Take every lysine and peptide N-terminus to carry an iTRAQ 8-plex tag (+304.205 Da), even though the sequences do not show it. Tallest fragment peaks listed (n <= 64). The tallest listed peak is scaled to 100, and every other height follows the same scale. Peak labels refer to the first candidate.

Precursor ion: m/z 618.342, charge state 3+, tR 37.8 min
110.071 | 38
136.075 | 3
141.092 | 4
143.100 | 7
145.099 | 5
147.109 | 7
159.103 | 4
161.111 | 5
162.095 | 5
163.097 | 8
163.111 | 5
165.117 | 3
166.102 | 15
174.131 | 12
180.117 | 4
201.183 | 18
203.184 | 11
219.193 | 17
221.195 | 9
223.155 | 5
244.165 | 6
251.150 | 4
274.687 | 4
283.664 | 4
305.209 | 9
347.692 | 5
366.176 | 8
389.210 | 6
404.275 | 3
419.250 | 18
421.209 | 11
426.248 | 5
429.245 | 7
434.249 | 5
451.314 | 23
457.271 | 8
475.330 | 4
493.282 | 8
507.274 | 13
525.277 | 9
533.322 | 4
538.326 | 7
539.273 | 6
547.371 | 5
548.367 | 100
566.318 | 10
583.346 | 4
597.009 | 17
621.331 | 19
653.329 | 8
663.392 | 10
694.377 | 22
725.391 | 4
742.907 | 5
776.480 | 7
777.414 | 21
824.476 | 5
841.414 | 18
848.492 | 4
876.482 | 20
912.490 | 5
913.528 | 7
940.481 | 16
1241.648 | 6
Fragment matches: 451.314 [y1 +K]; 548.367 [y2 +P]; 274.687 [y2²⁺]; 663.392 [y3 +D]; 776.480 [y4 +L]; 913.528 [y5 +H]; 457.271 [y5²⁺]; 419.250 [b1 +N]; 566.318 [b2 +F]; 694.377 [b3 +Q]; 841.414 [b4 +M[Oxidation]]; 940.481 [b5 +V]; 539.273 [b6²⁺ +H]; 653.329 [b8²⁺ +LD]; 777.414 [b4-CH4SO]; 876.482 [b5-CH4SO]; 1241.648 [b8-CH4SO]; 538.326 [a2]; 912.490 [a5]; 597.009 [p-CH4SO³⁺]; 223.155 [int(HL-CO)]; 251.150 [int(HL)]; 366.176 [int(HLD)]; 110.071 [imm(H)]; 305.209 [intact tag]
Match: NFQM[Oxidation]VHLDPK [almost certain, 99%]
Modified residues: oxidation on M4
Formula: C69[13C]14H133N21[15N]2O22S
Share of listed intensity explained: 59%
Cleavages seen: 9 of 9
Observed mass: 1852.004 Da
Order taken from the database: none

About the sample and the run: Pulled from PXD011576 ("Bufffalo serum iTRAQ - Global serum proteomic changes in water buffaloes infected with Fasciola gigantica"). Organism: Bos taurus. The sample: material: serum; extract: abundant protein depletion (ProteoMiner), tryptic peptides. Digestion of the proteins employed trypsin. The fragmentation method was HCD, and the measurements were made on LTQ Orbitrap.